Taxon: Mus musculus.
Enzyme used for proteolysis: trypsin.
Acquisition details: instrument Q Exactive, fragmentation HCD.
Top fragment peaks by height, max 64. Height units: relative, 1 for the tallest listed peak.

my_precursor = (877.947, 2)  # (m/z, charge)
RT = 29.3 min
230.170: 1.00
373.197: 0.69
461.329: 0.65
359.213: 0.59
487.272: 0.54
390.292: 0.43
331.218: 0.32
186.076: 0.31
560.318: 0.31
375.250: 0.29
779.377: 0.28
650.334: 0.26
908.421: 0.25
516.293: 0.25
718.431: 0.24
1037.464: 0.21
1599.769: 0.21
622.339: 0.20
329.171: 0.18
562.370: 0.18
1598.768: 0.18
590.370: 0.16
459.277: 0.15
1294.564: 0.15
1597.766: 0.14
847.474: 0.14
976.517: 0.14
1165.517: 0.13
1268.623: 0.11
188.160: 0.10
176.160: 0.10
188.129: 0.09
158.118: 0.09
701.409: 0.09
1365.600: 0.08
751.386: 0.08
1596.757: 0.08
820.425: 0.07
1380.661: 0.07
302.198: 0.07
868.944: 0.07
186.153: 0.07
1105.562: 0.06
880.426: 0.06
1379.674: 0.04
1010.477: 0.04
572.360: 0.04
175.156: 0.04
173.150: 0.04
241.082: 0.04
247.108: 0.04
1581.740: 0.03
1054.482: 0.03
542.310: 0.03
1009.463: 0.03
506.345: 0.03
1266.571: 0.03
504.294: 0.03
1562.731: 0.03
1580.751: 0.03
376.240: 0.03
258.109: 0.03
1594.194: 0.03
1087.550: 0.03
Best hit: no reliable match
Neutral mass: 1753.879 Da